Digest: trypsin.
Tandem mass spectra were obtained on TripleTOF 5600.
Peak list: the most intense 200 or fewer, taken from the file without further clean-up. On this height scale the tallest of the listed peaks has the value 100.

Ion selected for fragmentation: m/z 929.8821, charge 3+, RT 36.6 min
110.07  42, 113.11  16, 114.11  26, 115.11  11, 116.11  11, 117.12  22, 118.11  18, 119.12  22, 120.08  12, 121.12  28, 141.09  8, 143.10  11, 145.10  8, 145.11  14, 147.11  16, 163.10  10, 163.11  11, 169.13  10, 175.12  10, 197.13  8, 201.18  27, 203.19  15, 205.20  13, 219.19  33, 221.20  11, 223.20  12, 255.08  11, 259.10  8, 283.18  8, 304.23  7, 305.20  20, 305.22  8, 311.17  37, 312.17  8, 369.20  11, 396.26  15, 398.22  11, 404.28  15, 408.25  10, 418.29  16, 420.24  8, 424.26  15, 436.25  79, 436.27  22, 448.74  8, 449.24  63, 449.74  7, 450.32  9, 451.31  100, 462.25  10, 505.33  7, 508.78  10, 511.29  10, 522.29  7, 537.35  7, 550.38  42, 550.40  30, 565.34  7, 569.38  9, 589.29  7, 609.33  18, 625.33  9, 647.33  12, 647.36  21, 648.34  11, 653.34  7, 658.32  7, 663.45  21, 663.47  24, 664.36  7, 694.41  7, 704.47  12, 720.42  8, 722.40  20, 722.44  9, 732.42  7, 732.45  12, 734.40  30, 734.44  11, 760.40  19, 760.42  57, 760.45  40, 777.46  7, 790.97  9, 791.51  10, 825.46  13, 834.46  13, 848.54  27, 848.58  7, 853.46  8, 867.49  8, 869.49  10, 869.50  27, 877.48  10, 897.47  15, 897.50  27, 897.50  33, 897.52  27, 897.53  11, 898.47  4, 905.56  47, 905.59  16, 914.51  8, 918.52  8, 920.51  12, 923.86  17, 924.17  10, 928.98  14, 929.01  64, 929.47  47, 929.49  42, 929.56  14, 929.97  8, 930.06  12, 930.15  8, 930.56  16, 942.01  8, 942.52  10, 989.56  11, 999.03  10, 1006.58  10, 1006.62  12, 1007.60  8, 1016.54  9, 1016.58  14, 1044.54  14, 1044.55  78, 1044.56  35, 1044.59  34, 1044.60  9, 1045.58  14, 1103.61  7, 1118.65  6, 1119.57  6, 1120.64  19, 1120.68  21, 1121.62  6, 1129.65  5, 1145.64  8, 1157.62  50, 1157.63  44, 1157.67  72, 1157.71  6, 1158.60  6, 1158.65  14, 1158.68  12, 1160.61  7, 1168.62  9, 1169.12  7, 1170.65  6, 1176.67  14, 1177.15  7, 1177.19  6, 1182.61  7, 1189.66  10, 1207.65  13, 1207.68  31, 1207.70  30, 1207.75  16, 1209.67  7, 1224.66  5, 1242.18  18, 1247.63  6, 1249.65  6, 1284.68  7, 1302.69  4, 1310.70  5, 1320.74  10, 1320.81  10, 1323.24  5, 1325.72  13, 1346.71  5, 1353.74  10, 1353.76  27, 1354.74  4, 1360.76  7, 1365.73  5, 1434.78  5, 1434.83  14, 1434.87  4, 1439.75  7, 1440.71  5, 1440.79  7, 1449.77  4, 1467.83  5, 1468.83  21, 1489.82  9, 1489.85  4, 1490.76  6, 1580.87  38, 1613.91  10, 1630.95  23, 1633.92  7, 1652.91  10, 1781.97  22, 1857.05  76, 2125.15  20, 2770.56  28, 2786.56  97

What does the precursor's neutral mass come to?
2786.624 Da [(m/z − 1.00728) × 3].

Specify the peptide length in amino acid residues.
Its length is 20 residues.

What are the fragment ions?
451.31 = y1 | 436.25 = b1 | 760.42 = b4 | 905.56 = y6 | 1157.63 = b7 | 110.07 = immonium H | 550.38 = y2 | 1580.87 = b11 | 311.17 = internal PVN | 1044.56 = b6 | 734.40 = b10²⁺ | 1207.70 = y9 | 121.12 = tag reporter | 848.54 = y5 | 1353.76 = b9 | 897.50 = b5 | 114.11 = tag reporter | 663.47 = y3 | 1630.95 = y13 | 119.12 = tag reporter | 117.12 = tag reporter | 1781.97 = b13 | 647.36 = b3 | 1120.68 = y8 | 722.40 = internal PNIHFL | 2125.15 = b17 | 118.11 = tag reporter | 923.86 = precursor-H2O³⁺ | 113.11 = tag reporter | 1045.58 = b6 M+1 | 1176.67 = y19²⁺ | 1434.83 = y11 | 834.46 = b12²⁺ | 825.46 = b12-H2O²⁺ | 1006.62 = y7 | 115.11 = tag reporter | 116.11 = tag reporter | 511.29 = internal PVNIS | 408.25 = a1 | 1613.91 = y13-NH3 | 869.49 = a5 | 462.25 = internal PNIH | 999.03 = b16²⁺ | 791.51 = y4 | 1189.66 = y9-H2O | 625.33 = internal PVNISN | 942.01 = b14²⁺ | 1160.61 = b19-NH3²⁺ | 1129.65 = a7 | 1467.83 = b10 | 1449.77 = b10-H2O

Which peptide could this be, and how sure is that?
(+304.21)-MPNIHFLPVNISNTGGQIVK(+304.21)
Certainty: 99%

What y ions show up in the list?
y1, y2, y3, y4, y5, y6, y7, y8, y9, y11, y13 and y19.

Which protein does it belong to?
Uricase (Ahy_A02g006963, A0A445EB85), residues 293 to 312 (other genes whose proteins hold it: 3).